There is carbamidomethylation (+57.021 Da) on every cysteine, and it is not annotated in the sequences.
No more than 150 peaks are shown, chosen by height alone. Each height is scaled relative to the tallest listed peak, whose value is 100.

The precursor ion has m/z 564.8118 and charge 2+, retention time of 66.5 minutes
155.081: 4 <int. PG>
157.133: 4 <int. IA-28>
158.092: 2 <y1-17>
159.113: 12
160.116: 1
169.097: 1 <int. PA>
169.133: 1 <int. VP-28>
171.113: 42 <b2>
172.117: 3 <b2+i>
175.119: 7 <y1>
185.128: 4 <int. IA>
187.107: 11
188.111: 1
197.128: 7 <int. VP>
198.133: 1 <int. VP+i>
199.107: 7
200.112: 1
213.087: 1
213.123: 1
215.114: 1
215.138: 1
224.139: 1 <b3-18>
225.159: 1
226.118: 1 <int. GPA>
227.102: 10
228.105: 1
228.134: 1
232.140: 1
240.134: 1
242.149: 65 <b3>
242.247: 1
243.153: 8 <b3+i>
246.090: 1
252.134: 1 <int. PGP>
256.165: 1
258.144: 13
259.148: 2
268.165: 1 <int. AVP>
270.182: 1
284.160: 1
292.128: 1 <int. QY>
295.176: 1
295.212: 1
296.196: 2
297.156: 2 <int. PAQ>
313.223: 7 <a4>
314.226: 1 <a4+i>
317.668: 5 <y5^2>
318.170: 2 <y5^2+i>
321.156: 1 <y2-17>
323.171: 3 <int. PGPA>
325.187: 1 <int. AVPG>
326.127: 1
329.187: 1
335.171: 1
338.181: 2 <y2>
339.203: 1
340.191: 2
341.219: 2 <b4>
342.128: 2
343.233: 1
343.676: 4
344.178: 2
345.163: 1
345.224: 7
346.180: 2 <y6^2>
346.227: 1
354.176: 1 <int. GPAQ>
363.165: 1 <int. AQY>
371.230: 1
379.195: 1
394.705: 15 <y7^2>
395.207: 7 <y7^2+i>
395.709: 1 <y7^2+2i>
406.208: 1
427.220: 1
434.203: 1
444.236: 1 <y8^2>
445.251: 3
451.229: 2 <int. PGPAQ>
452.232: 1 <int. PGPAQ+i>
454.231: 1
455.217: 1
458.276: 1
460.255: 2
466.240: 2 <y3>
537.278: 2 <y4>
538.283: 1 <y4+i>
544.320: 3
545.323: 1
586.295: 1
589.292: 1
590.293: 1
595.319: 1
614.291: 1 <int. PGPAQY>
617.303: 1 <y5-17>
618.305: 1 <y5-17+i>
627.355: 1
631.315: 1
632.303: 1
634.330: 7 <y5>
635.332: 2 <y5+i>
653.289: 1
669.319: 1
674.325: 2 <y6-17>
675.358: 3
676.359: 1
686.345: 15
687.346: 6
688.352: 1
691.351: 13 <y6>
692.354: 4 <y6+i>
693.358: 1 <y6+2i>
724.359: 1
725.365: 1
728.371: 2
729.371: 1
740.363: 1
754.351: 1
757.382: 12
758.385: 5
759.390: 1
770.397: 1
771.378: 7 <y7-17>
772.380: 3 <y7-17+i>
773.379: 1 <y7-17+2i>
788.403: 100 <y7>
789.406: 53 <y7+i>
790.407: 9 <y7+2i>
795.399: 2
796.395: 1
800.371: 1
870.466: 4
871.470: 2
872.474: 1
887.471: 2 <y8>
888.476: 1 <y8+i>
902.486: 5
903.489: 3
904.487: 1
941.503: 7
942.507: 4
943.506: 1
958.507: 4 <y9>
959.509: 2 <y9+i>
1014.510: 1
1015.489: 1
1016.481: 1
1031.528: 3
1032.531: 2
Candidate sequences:
  GIAVPGPAQYR - 99%
Chemical formula: C51H81N15O14; Error: +0.3 ppm; Matched intensity: 67%; Measured neutral mass: 1127.609 Da; Residues whose order the peaks leave open: G1-I2

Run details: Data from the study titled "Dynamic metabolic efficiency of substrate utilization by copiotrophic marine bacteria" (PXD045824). The study covers Alteromonas macleodii and Ruegeria pomeroyi DSS-3. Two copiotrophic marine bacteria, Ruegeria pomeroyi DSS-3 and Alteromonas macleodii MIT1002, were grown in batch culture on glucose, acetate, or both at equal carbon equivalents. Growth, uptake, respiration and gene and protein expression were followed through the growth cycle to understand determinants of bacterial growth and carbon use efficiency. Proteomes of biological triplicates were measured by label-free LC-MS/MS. Sample details: strain: DSS-3; material: cells; medium: glucose + acetate. The peptides come from proteins digested with trypsin. Mass spectrometer: Orbitrap Fusion.